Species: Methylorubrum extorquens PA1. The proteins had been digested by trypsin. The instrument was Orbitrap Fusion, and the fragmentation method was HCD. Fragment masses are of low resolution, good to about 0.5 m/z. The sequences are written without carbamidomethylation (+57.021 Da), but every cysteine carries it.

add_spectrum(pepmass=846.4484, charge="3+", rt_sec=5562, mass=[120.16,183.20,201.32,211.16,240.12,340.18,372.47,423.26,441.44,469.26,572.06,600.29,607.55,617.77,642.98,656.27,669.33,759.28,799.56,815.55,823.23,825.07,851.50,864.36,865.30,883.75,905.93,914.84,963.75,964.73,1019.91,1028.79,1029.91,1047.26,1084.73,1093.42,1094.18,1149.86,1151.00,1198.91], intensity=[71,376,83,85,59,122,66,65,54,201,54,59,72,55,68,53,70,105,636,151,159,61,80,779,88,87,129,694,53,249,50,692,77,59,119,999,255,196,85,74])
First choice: AAPIEEVTPGMIDREIEAVELVR, probability 90%
Modified residues: none | Calculated mass: 2536.3207 Da | Mass error: +1.1 ppm | Matched intensity: 62% | Bond coverage: 8 of 22 | Protein match: ATP synthase epsilon chain (atpC, A0A1S1P610) | Residues: 83-105 | Neutral mass: 2536.323 Da | Order taken from the database: E6-V7, P9-D13, R14-R23
Explained peaks: b3 at 240.12; y10++ at 607.55; y6-NH3 at 669.33; y21+++ at 799.56; y7 or y14++ at 815.55; y22+++ at 823.23; y15++ at 864.36; y16-NH3++ or y16-H2O++ at 905.93; y16++ at 914.84; y18++ at 1028.79; y19++ at 1093.42; y20++ at 1149.86